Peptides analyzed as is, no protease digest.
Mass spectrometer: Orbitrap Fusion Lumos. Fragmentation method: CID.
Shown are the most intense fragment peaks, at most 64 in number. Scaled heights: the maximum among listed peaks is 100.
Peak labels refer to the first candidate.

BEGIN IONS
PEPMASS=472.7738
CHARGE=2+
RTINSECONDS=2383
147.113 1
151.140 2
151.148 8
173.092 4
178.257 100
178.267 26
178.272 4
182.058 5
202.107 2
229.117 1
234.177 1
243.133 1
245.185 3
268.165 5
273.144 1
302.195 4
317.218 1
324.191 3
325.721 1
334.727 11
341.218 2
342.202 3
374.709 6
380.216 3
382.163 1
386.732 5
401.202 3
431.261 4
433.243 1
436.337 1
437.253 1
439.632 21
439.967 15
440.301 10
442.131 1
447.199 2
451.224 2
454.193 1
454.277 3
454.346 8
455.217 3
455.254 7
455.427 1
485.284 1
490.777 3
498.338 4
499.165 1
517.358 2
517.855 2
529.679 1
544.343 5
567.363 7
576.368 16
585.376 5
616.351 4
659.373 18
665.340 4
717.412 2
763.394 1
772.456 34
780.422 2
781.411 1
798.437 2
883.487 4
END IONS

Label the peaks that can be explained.
147.113	y_1 +K
317.218	y_3 +AV
431.261	y_4 +N
544.343	y_5 +L
659.373	y_6 +D
772.456	y_7 +L
386.732	y_7++
437.253	y_8++ +T
173.092	b_2 +AT
401.202	b_4 +LD
798.437	b_8
268.165	b_3-H2O
780.422	b_8-H2O
781.411	b_8-NH3
342.202	int LDL

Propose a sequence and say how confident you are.
ATLDLNAVK (0.99)

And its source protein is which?
Sister chromatid cohesion protein PDS5 homolog B (PDS5B, Q9NTI5), residues 482 to 490.

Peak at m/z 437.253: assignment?
Ion: y_8++. m/z: 437.253. Corresponds to the last 8 residues (TLDLNAVK), charge 2+.